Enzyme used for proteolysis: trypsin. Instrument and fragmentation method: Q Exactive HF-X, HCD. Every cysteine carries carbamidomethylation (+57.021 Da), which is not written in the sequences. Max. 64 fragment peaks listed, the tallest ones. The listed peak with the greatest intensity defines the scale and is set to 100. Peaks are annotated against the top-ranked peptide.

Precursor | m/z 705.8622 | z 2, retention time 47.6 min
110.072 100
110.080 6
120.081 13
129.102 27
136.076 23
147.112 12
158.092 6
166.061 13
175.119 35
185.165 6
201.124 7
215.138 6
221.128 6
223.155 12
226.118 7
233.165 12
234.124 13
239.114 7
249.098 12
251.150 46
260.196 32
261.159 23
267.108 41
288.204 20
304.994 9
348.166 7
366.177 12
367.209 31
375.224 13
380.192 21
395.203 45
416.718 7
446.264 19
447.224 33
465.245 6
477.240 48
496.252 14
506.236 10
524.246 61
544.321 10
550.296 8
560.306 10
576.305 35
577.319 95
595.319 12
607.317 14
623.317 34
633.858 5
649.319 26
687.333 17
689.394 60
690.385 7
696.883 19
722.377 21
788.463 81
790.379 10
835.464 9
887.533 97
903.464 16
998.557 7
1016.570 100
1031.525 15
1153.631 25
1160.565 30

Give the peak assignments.
immonium H = 110.072, y1-NH3 = 158.092, y1 = 175.119, a2 = 223.155, b2 = 251.150, b3 = 380.192, y4 = 544.321, y10²⁺ = 649.319, y6 = 790.379, y7 = 903.464, y8 = 1031.525, y9 = 1160.565

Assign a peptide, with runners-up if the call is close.
LHEQLMDLQQR
Reliability: secure, 99%
Competing matches: none in contention

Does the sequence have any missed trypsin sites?
None were missed.

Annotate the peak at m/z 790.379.
The signal at m/z 790.379 is annotated y6: the last 6 residues (MDLQQR), charge 1+.

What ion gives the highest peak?
m/z 110.072 corresponds to immonium H, i.e. the immonium ion of histidine.

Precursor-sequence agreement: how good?
The calculated m/z is 705.8615, so the error is +0.9 ppm.